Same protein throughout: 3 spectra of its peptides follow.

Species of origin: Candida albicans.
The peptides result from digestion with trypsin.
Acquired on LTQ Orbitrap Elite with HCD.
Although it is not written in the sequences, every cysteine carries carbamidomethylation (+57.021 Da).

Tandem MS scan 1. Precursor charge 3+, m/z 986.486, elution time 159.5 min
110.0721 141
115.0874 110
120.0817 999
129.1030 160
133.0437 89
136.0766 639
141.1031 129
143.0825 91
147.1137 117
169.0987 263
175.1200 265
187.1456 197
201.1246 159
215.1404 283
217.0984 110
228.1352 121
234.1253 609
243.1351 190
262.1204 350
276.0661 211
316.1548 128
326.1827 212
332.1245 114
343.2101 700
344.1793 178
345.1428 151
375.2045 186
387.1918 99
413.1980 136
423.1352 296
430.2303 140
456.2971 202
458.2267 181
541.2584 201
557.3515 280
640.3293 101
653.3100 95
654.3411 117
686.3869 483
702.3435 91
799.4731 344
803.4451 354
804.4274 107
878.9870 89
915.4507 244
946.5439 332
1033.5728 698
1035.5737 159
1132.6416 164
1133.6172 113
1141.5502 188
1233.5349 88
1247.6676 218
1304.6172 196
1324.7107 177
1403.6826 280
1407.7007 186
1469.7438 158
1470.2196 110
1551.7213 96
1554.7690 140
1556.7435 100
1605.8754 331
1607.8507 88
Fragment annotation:
- 175.1200: y1
- 343.2101: y3
- 456.2971: y4
- 686.3869: y6
- 799.4731: y7
- 946.5439: y8
- 1033.5728: y9
- 1132.6416: y10
- 1247.6676: y11
- 1407.7007: y12
- 1554.7690: y13
- 262.1204: b2
- 375.2045: b3
- 915.4507: b8
- 458.2267: b8++
- 1141.5502: b10
- 1304.6172: b11
- 1403.6826: b12
- 702.3435: b12++
- 326.1827: y3-NH3
- 234.1253: a2
- 141.1031: internal PA-CO
- 169.0987: internal PA
- 187.1456: internal TL-CO
- 215.1404: internal TL
- 243.1351: internal LE
- 276.0661: internal CD
- 413.1980: internal FHQ
- 423.1352: internal FCD
- 110.0721: immonium H
- 120.0817: immonium F
- 133.0437: immonium C(cam)
- 136.0766: immonium Y
Candidate sequences:
1) NFIGAFHQPEYVFCDVSFLETLPAR - 99%

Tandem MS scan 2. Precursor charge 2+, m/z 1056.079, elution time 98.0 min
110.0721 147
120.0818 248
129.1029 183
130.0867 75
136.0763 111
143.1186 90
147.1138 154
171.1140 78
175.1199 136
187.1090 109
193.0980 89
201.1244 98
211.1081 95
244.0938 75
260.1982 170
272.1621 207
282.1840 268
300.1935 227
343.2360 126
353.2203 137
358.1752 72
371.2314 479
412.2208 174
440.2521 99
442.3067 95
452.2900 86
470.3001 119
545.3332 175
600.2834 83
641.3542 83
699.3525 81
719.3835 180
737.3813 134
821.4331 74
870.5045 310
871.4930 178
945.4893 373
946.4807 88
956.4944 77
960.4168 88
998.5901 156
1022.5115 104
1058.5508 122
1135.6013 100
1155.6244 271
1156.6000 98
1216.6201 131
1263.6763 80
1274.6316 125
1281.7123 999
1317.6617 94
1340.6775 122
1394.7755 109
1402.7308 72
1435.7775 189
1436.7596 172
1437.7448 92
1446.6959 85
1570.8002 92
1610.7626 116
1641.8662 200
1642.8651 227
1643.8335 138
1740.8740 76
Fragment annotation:
- 147.1138: y1
- 260.1982: y2
- 545.3332: y5
- 870.5045: y8
- 998.5901: y9
- 1281.7123: y12
- 641.3542: y12++
- 1641.8662: y15
- 821.4331: y15++
- 187.1090: b2
- 300.1935: b3
- 371.2314: b4
- 470.3001: b5
- 129.1029: y1-H2O
- 130.0867: y1-NH3
- 282.1840: b3-H2O
- 353.2203: b4-H2O
- 452.2900: b5-H2O
- 699.3525: b7-H2O
- 343.2360: a4
- 442.3067: a5
- 143.1186: internal AV-CO
- 171.1140: internal AV
- 201.1244: internal SL
- 272.1621: internal SLA
- 412.2208: internal PADK
- 1642.8651: y15 isotope
Candidate sequences:
1) VSLAVSCIPADKPLDGEVLK - 99%

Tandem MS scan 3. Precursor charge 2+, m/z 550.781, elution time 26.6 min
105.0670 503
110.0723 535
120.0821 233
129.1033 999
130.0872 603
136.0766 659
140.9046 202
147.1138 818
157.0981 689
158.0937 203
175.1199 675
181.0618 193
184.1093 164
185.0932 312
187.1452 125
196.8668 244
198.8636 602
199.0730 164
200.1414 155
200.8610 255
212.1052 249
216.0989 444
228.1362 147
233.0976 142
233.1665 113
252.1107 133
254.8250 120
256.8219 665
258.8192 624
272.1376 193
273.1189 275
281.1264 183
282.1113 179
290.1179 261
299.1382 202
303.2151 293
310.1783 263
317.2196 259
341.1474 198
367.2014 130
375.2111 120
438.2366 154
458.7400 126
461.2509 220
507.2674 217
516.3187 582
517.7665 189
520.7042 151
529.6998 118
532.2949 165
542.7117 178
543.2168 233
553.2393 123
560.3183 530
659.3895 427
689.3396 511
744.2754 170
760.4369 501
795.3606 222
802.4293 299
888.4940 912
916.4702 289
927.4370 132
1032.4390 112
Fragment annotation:
- 147.1138: y1
- 310.1783: y2
- 367.2014: y3
- 438.2366: y4
- 689.3396: y6
- 802.4293: y7
- 916.4702: y8
- 458.7400: y8++
- 507.2674: y9++
- 185.0932: b2
- 299.1382: b3
- 129.1033: y1-H2O
- 130.0872: y1-NH3
- 281.1264: b3-H2O
- 282.1113: b3-NH3
- 157.0981: a2
- 110.0723: immonium H
- 136.0766: immonium Y
Candidate sequences:
1) SPNLHNAGYK - 99%

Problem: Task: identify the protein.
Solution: Pentafunctional AROM polypeptide (ARO1, Q5AME2).